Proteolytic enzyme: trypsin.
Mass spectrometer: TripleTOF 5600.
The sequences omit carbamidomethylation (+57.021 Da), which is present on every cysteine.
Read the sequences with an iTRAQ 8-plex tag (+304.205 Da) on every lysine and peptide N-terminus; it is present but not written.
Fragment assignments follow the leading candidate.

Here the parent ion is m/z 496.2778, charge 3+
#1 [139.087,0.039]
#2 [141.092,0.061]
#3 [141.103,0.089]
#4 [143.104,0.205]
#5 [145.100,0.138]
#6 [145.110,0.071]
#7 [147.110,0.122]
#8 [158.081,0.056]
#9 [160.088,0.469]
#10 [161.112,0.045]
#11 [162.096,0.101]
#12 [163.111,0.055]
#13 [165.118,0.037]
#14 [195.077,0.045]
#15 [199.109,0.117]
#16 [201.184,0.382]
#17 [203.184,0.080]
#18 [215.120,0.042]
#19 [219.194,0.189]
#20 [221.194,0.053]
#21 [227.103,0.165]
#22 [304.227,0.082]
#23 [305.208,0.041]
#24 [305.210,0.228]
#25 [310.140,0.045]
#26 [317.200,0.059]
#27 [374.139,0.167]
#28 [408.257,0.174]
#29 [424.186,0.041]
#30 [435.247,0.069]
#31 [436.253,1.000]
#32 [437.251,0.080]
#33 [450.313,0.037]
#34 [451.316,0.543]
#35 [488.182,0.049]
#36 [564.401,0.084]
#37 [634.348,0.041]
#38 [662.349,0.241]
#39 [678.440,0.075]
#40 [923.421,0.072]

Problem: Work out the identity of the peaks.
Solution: 451.316 is y1 +K | 564.401 is y2 +I | 678.440 is y3 +N | 436.253 is b1 +M | 662.349 is b3 +PE | 923.421 is b5 +M(+15.99)N | 408.257 is a1 | 634.348 is a3 | 374.139 is internal PEM(+15.99) | 488.182 is internal PEM(+15.99)N | 305.210 is intact tag

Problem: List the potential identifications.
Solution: MPEM(+15.99)NIK
ID confidence: 0.99

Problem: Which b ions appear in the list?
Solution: b1, b3 and b5.